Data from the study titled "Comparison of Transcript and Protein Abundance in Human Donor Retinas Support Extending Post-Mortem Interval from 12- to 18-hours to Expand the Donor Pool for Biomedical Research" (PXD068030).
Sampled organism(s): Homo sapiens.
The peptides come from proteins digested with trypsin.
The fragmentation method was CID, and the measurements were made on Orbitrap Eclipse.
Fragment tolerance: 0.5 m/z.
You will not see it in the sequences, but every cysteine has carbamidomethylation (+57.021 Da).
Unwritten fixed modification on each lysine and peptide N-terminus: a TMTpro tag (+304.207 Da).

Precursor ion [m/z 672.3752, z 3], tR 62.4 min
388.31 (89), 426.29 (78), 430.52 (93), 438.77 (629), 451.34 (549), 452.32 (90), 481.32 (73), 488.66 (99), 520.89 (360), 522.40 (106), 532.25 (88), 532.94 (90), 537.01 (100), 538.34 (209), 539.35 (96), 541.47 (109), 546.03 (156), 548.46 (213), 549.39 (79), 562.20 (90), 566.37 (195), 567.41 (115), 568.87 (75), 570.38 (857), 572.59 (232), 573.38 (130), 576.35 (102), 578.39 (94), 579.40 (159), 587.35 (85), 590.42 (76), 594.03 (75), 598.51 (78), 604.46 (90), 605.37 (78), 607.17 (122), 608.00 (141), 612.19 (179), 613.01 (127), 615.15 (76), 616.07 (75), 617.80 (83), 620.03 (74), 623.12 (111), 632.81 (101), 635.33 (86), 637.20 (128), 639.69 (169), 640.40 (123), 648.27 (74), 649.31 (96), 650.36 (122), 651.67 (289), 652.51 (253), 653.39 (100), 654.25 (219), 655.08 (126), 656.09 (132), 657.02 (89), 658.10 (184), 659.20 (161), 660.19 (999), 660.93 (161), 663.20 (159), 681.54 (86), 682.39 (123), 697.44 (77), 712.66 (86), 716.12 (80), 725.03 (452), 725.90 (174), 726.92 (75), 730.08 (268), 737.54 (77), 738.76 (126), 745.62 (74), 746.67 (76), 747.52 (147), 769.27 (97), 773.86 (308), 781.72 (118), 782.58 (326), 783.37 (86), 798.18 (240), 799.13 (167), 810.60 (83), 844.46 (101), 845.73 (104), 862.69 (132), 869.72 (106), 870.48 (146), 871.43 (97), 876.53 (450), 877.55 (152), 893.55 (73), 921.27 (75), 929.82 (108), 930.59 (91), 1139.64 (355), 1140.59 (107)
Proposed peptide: DFYNPVVPEAQK (near certain)
Mass error: +0.8 ppm | Matched intensity: 29% | Bond coverage: 7 of 11 | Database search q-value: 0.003 | Source protein: Claudin-3 (CLDN3, O15551) | Position in protein: 145-156 | Protein's organism: Homo sapiens
Annotation:
438.77	y5^2
451.34	y1
452.32	y1 isotope
520.89	b6^2
570.38	b7^2
579.40	y2
650.36	y3
725.03	y10^2
773.86	b11-18^2
844.46	b4
876.53	y5
877.55	y5 isotope
1139.64	b7
1140.59	b7 isotope